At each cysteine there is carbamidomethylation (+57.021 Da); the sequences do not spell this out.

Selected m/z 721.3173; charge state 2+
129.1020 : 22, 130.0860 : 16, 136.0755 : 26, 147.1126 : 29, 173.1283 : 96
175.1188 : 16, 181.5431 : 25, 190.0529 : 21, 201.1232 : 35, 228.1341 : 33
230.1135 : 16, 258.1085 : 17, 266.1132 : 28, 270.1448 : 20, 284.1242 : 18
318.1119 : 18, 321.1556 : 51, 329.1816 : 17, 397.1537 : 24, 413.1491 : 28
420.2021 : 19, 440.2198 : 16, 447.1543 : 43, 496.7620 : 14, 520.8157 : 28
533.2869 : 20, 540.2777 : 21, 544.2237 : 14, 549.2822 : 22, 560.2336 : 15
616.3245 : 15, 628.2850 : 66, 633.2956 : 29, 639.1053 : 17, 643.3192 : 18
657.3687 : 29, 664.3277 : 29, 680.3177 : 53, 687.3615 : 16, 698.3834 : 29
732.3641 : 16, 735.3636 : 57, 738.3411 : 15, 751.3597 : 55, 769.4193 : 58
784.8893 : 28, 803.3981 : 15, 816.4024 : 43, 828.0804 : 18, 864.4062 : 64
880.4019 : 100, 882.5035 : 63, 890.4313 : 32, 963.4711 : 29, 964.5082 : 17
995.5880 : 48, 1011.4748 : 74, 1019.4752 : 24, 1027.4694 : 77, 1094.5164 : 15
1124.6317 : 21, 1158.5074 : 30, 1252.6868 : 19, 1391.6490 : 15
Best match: EGPMFEAM(ox)IMNR, probability 0.80 / EGPMFEAMIM(ox)NR, probability 0.10 / EGPM(ox)FEAMIMNR, probability 0.10
Protein: U2 snRNP-associated SURP motif-containing protein (U2SURP, O15042); Protein's organism: Homo sapiens; Precursor neutral mass: 1440.620 Da
Peaks accounted for for the leading candidate: y1 at 175.12 | b3-H2O at 266.11 | b3 at 284.12 | b4-H2O at 397.15 | y3 at 420.20 | y4 at 533.29 | b5-H2O at 544.22 | y5-CH4SO at 616.32 | y10²⁺ at 628.29 | y5 at 680.32 | y6-CH4SO at 687.36 | y6 at 751.36 | y7-CH4SO at 816.40 | y7 at 880.40 | y8-CH4SO at 963.47 | y8 at 1027.47 | y9-CH4SO at 1094.52 | y9 at 1158.51

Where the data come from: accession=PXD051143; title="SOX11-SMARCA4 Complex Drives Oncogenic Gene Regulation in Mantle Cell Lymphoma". Material from Homo sapiens was analysed. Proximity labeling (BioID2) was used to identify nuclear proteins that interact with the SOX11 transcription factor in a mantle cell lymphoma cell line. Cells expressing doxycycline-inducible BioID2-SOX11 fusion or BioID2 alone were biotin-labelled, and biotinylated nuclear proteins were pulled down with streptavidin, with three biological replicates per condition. Conditions of this sample: strain: JVM2; material: nuclear protein extract; genotype: BioID2 only (control); treatment: doxycycline 0.1 ug/mL and biotin 50 uM; time: 24 h; extract: streptavidin pull-down of biotinylated proteins. Protease for the digest: trypsin. Measured on Orbitrap Fusion Lumos (HCD).